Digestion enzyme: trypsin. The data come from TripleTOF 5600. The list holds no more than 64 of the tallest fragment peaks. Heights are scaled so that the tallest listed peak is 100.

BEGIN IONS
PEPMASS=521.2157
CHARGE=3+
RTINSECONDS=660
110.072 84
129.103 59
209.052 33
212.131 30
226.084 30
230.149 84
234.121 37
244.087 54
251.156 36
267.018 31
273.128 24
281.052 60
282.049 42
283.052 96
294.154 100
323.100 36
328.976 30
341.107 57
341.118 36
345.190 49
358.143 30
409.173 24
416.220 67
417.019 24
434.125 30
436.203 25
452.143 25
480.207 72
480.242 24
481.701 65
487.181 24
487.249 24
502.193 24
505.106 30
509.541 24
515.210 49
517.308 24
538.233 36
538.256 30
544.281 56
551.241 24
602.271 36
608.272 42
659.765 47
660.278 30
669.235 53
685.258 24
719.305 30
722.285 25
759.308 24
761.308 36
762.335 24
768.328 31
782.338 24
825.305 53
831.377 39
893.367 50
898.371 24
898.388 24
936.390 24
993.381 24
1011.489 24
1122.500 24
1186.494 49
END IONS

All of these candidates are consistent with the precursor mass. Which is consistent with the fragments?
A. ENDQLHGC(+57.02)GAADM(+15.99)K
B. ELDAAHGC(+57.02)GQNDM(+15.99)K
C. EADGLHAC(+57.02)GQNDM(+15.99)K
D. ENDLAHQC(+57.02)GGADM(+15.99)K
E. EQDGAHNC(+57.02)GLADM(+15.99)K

Option: A; peptide: ENDQLHGC(+57.02)GAADM(+15.99)K. How many b and y ions does each candidate match? 13 for A, 3 for B, 2 for C, 6 for D and 3 for E.

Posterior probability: 0.99
Peak labels:
y2: 294.154
y3: 409.173
y4: 480.207
y5: 551.241
y6: 608.272
y7: 768.328
y8: 825.305
y9^2: 481.701
y10^2: 538.233
y11^2: 602.271
y12^2: 659.765
b2: 244.087
b4: 487.181
y1-18: 129.103
y2-64: 230.149
y5-64: 487.249
y9-64: 898.371
y11-17: 1186.494
b2-18: 226.084
b3-18: 341.107
b6-18: 719.305
b8-18: 936.390
b9-18: 993.381
precursor-18^3: 515.210
imm. H: 110.072